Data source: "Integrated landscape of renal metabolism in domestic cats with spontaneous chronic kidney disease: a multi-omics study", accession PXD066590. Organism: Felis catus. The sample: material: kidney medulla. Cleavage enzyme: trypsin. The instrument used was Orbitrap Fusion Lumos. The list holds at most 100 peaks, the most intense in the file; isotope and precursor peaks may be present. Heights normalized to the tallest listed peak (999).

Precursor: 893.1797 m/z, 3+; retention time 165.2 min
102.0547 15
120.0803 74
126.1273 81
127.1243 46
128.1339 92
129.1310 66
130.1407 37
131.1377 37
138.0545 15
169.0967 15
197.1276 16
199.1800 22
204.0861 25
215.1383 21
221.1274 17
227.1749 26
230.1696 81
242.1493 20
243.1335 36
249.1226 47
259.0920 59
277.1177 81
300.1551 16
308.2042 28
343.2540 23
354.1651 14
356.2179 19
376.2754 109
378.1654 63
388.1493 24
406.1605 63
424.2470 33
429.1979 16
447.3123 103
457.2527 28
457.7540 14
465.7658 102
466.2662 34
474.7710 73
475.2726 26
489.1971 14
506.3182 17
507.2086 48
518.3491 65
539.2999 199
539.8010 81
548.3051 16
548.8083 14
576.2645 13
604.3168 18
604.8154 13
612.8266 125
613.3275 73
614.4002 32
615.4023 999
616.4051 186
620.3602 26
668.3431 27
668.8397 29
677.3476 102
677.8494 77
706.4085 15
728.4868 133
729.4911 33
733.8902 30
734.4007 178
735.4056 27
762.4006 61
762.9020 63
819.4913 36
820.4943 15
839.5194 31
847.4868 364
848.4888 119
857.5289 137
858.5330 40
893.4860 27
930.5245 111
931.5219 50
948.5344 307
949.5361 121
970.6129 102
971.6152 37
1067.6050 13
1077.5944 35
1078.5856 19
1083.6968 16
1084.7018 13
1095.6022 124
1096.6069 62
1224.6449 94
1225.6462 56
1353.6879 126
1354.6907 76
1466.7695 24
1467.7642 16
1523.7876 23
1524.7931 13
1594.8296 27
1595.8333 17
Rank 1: (+229.16)-LYNNITFEELGALLEIPAAK(+229.16)
Confidence: firm
PTMs: a TMT 6/10/11-plex tag on the N-terminus and a TMT 6/10/11-plex tag on K20
Formula: C119[13C]8H203N25[15N]2O35
Error: +1.1 ppm
Cleavages seen: 19 of 19
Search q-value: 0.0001
From protein: COP9 signalosome complex subunit 4 (COPS4, A0ABI7Y5P5)
Position in protein: 315-334
Species: Felis catus
Neutral mass: 2676.517 Da
Order not fixed by the main ion series: none
Annotation:
| m/z | ion |
|---|---|
| 615.4023 | y4 |
| 847.4868 | b5 |
| 948.5344 | b6 |
| 616.4051 | y4 iso1 |
| 734.4007 | b4 |
| 857.5289 | y6 |
| 728.4868 | y5 |
| 1353.6879 | b9 |
| 1095.6022 | b7 |
| 949.5361 | b6 iso1 |
| 848.4888 | b5 iso1 |
| 930.5245 | b6-H2O |
| 376.2754 | y1 |
| 447.3123 | y2 |
| 970.6129 | y7 |
| 1224.6449 | b8 |
| 128.1339 | tag reporter |
| 126.1273 | tag reporter |
| 230.1696 | tag ion |
| 277.1177 | int FE |
| 1354.6907 | b9 iso1 |
| 120.0803 | immonium F |
| 129.1310 | tag reporter |
| 518.3491 | y3 |
| 406.1605 | int FEE |
| 378.1654 | int TFE |
| 1096.6069 | b7 iso1 |
| 259.0920 | int EE |
| 1225.6462 | b8 iso1 |
| 931.5219 | b6-H2O iso1 |
| 507.2086 | int TFEE |
| 249.1226 | int TF |
| 127.1243 | tag reporter |
| 858.5330 | y6 iso1 |
| 971.6152 | y7 iso1 |
| 130.1407 | tag reporter |
| 131.1377 | tag reporter |
| 243.1335 | int EL |
| 819.4913 | a5 |
| 1077.5944 | b7-H2O |
| 729.4911 | y5 iso1 |
| 839.5194 | y6-H2O |
| 308.2042 | y4^2+ |
| 735.4056 | b4 iso1 |
| 1594.8296 | b12 |
| 227.1749 | int LL |
| 620.3602 | b3 |
| 1466.7695 | b10 |
| 388.1493 | int FEE-H2O |
| 343.2540 | b1 |
| 1523.7876 | b11 |
| 199.1800 | int LL-CO |
| 215.1383 | int IT |
| 242.1493 | int LGA |
| 356.2179 | int LLE |
| 221.1274 | int TF-CO |
| 506.3182 | b2 |
| 1595.8333 | b12 iso1 |
| 1083.6968 | y8 |
| 197.1276 | int IT-H2O |
| 429.1979 | int EELG |
| 1467.7642 | b10 iso1 |
| 300.1551 | int ELG |
| 169.0967 | int PA |
| 820.4943 | a5 iso1 |
| 706.4085 | a4 |
| 102.0547 | immonium E |
| 1067.6050 | a7 |
| 1524.7931 | b11 iso1 |
| 1084.7018 | y8 iso1 |